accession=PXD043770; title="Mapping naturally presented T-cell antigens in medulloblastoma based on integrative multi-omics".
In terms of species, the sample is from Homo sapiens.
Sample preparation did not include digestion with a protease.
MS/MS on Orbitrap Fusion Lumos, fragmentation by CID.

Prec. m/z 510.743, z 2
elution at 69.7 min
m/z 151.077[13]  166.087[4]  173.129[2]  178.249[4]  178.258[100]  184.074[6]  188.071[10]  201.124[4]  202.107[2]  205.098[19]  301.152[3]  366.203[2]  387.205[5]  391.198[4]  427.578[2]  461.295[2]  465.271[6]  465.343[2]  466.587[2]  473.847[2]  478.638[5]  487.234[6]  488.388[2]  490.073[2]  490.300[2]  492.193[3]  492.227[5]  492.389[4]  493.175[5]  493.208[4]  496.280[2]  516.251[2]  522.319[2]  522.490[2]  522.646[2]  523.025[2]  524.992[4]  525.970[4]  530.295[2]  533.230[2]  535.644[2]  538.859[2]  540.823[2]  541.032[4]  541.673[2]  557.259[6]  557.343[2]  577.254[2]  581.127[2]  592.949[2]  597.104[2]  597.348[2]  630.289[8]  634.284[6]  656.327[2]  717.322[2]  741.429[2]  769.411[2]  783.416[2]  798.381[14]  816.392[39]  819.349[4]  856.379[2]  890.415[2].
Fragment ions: 205.098 = y1 +W | 391.198 = y3 +SV | 634.284 = y6 +EGG | 201.124 = b2 +TV | 387.205 = b3 +W | 516.251 = b4 +E | 630.289 = b6 +GG | 717.322 = b7 +S | 816.392 = b8 +V | 487.234 = y5-18 | 798.381 = b8-18 | 173.129 = a2 | 301.152 = GGSV internal
Shortlist:
* TVWEGGSVW, high
PTMs: none; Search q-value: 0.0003; Protein match: GRB10-interacting GYF protein 2 (GIGYF2, Q6Y7W6); Residues: 702-710; Organism: Homo sapiens; Neutral mass: 1019.471 Da